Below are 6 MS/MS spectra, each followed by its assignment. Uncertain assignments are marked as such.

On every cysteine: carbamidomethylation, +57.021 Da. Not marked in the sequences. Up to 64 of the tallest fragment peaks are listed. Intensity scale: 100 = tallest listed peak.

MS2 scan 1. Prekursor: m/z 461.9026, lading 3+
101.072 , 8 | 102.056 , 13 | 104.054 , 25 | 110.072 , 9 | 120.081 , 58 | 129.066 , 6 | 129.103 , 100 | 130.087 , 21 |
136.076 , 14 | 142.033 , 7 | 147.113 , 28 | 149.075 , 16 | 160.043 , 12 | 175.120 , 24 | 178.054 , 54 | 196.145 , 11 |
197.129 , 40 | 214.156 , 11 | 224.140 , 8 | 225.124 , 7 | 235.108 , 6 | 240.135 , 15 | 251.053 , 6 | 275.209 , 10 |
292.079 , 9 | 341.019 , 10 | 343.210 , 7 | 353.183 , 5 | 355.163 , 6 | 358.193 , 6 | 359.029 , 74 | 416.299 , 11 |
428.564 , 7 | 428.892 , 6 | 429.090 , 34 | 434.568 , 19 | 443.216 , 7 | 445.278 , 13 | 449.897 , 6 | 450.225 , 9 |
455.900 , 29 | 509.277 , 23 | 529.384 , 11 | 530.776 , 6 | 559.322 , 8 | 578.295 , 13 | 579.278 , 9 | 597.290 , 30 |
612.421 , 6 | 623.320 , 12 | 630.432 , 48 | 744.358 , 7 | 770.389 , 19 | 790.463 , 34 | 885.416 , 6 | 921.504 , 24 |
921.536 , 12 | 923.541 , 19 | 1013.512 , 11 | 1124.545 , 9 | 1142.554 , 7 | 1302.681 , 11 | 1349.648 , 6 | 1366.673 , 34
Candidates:
1) QLEKDFNSM(+15.99)KK - 99%
Modifications: oxidation on M9 | Chemical formula: C59H98N16O20S | Precursor error: -0.3 ppm | Protein: Large ribosomal subunit protein uL3 (Rpl3, P27659) | Species: Mus musculus
Fragment annotation: y1 147.113, y2 275.209, y4 509.277, y5 623.320, y6 770.389, y7 885.416, y7++ 443.216, y8 1013.512, y9 1142.554, y1-H2O 129.103, y1-NH3 130.087, y4-CH4SO 445.278, y5-CH4SO 559.322, y9-H2O 1124.545, b2-H2O 224.140, b2-NH3 225.124, b3-H2O 353.183, b5-NH3 597.290, b6-NH3 744.358, a1 101.072, a2 214.156, prec-H2O+++ 455.900, Imm-E 102.056, Imm-M 104.054, Imm-F 120.081

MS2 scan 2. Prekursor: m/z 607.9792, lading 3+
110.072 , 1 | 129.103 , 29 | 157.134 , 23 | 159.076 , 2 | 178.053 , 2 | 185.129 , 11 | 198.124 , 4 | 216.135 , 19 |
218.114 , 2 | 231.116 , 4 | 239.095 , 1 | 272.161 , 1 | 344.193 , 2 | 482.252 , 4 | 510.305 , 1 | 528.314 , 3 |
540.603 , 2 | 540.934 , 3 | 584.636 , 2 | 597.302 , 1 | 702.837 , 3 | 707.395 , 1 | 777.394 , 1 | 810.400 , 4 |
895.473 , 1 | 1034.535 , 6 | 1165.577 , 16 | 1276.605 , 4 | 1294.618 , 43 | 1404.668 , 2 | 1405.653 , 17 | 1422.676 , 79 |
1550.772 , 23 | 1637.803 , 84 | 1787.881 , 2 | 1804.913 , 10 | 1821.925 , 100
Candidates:
1) REVPAGPEELSWAAGPR - 35%
Fragment annotation: b7 707.395, b11 1165.577, b13 1422.676, b15 1550.772, b13-H2O 1404.668, b13-NH3 1405.653, b13-H2O++ 702.837, prec 1821.925

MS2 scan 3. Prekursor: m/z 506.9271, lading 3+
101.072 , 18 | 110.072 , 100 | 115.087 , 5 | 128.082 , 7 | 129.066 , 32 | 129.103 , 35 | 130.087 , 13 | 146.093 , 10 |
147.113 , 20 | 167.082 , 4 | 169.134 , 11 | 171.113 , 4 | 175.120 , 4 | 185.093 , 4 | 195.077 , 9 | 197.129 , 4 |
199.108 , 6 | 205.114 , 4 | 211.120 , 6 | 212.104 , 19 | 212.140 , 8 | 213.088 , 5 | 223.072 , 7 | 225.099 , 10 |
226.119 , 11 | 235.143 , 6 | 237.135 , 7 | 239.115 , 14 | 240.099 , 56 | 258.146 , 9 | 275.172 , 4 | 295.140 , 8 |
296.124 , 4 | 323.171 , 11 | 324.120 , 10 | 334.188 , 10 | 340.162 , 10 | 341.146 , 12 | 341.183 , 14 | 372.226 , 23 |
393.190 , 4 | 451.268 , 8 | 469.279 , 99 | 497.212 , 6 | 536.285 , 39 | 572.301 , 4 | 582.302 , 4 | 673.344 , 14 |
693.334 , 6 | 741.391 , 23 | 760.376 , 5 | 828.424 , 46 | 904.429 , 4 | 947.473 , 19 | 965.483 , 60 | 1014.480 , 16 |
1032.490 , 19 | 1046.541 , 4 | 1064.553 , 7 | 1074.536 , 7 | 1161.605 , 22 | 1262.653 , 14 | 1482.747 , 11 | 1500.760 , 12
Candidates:
1) QQTPVHSGSQPPQK - 99%
Modifications: none | Chemical formula: C64H103N21O22 | Precursor error: +0.5 ppm | Protein: TATA box-binding protein-associated factor RNA polymerase I subunit C (Taf1c, Q6PDZ2) | Species: Mus musculus
Fragment annotation: y1 147.113, y2 275.172, y3 372.226, y4 469.279, y4++ 235.143, y7 741.391, y8 828.424, y9 965.483, y10 1064.553, y11 1161.605, y12 1262.653, y1-H2O 129.103, y1-NH3 130.087, y2-NH3 258.146, y4-H2O 451.268, y9-H2O 947.473, y10-H2O 1046.541, y11-H2O++ 572.301, b2-H2O 239.115, b2-NH3 240.099, b3-H2O 340.162, b3-NH3 341.146, b5-H2O 536.285, b6-H2O 673.344, b7-H2O 760.376, b9-H2O 904.429, b10-H2O 1032.490, a1 101.072, internal-PV-CO 169.134, internal-TP-CO 171.113, internal-PV 197.129, internal-TP 199.108, internal-HS 225.099, internal-QP 226.119, internal-VH 237.135, internal-QPP 323.171, internal-PVH 334.188, Imm-H 110.072

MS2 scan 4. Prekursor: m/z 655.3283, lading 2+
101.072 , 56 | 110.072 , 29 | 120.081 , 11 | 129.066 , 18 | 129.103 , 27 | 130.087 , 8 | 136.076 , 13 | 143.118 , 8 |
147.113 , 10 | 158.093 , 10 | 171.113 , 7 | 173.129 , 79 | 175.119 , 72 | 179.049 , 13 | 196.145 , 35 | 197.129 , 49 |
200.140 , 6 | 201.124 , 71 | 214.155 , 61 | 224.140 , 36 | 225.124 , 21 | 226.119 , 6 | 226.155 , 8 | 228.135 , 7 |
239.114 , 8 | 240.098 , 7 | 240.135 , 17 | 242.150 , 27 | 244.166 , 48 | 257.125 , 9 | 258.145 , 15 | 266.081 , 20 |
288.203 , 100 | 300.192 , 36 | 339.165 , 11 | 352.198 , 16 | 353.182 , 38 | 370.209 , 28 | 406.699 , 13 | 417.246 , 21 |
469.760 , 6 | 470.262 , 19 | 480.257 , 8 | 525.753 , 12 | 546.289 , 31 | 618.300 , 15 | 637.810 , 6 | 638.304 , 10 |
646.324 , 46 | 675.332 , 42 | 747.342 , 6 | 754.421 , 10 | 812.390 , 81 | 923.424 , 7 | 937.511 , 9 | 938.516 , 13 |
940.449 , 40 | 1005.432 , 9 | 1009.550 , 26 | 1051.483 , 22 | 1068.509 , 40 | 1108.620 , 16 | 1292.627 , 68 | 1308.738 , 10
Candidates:
1) QLQQHEEELR - 99%
Modifications: none | Chemical formula: C54H88N18O20 | Precursor error: -0.1 ppm | Protein: Small ribosomal subunit protein mS31 (Mrps31, Q61733) | Species: Mus musculus
Fragment annotation: y1 175.119, y2 288.203, y3 417.246, y4 546.289, y5 675.332, y6 812.390, y6++ 406.699, y7 940.449, y8 1068.509, b2 242.150, b3 370.209, y1-NH3 158.093, y7-NH3 923.424, y8-NH3 1051.483, y8-H2O++ 525.753, b2-H2O 224.140, b2-NH3 225.124, b3-H2O 352.198, b3-NH3 353.182, b4-H2O 480.257, b5-NH3 618.300, b6-NH3 747.342, b8-NH3 1005.432, a1 101.072, a2 214.155, prec-H2O++ 646.324, internal-QQ 257.125, Imm-H 110.072

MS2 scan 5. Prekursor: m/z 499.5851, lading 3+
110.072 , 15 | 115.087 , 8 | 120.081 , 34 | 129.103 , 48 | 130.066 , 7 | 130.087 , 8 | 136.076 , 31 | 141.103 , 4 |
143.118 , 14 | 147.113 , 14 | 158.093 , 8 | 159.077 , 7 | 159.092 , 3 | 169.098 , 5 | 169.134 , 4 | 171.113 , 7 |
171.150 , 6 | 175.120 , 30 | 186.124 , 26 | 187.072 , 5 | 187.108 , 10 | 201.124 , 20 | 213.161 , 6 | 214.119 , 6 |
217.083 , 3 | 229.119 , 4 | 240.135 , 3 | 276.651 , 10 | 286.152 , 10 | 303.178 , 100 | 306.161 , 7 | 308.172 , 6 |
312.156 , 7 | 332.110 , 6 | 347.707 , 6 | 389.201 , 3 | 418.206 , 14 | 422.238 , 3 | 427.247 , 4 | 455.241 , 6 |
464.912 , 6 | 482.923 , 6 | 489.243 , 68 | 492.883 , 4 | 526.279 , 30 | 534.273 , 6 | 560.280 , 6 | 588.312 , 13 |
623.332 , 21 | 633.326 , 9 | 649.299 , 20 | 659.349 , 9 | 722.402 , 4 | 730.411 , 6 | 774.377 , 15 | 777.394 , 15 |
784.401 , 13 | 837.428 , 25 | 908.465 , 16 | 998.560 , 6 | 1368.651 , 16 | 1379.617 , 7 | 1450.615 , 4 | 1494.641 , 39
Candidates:
1) KSEDFIKDVEMR - 99%
Modifications: none | Chemical formula: C64H105N17O22S | Precursor error: -0.4 ppm | Protein: Ubiquitin carboxyl-terminal hydrolase 42 (Usp42, B2RQC2) | Species: Mus musculus
Fragment annotation: y1 175.120, y2 306.161, y4 534.273, y5 649.299, y6 777.394, y6++ 389.201, y11 1368.651, y1-NH3 158.093, Imm-F 120.081

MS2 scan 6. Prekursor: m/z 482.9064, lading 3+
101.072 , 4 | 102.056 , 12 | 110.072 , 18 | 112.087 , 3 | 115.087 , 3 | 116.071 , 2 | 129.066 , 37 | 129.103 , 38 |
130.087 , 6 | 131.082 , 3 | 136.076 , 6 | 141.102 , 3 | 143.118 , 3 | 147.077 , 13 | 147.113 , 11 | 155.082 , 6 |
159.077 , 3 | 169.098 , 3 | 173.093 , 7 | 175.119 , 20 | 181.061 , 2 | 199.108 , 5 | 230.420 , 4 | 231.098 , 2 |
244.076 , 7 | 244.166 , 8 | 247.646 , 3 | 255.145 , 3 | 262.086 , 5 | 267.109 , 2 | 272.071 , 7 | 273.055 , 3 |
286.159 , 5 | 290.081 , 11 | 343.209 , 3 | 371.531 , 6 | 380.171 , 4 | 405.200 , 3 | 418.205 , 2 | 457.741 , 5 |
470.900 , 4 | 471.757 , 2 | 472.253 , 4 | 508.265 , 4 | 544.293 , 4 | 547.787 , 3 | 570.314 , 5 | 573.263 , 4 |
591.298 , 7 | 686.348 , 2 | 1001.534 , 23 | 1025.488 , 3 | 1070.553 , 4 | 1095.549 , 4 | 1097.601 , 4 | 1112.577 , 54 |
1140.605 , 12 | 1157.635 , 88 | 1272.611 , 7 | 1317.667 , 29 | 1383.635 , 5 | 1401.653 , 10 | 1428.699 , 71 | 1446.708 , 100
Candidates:
1) QTSSERPQDSRR - 35%
Fragment annotation: y1 175.119, y7++ 457.741, b11 1272.611, y9-H2O 1112.577, a1 101.072, prec 1446.708, Imm-E 102.056, Imm-R-NH3 112.087

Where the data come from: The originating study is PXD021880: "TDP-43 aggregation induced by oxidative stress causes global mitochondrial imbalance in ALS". In terms of species, the sample is from Mus musculus. Protein cleavage by trypsin. Instrument: Q Exactive HF. Fragment m/z values are singly charged equivalents where a charge could be assigned, and as recorded otherwise.